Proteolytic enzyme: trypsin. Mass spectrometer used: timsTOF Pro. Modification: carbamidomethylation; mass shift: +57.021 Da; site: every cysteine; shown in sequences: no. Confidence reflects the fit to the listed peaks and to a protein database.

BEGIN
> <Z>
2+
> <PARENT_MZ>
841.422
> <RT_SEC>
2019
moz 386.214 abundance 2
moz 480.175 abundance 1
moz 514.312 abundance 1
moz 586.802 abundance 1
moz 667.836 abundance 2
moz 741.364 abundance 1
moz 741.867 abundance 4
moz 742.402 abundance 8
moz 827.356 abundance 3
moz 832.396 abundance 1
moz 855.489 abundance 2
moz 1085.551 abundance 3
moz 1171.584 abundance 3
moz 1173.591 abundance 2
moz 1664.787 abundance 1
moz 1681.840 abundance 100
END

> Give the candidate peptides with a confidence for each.
#1 LSFYSNDLPMKNPR, probability 99%

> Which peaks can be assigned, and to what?
386.214 y3
514.312 y4
742.402 y6
855.489 y7
1171.584 y10
667.836 y11++
741.364 y12++
827.356 b7
1681.840 p

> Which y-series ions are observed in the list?
y3, y4, y6, y7, y10, y11 and y12.

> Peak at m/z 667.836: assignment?
The peak at m/z 667.836 comes from y11++, that is, the last 11 residues (YSNDLPMKNPR), charge 2+.

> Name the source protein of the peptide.
TonB-dependent receptor (BKM63_12410, A0A1J7BRV5), residues 364 to 377; number of other genes with the same peptide: 1.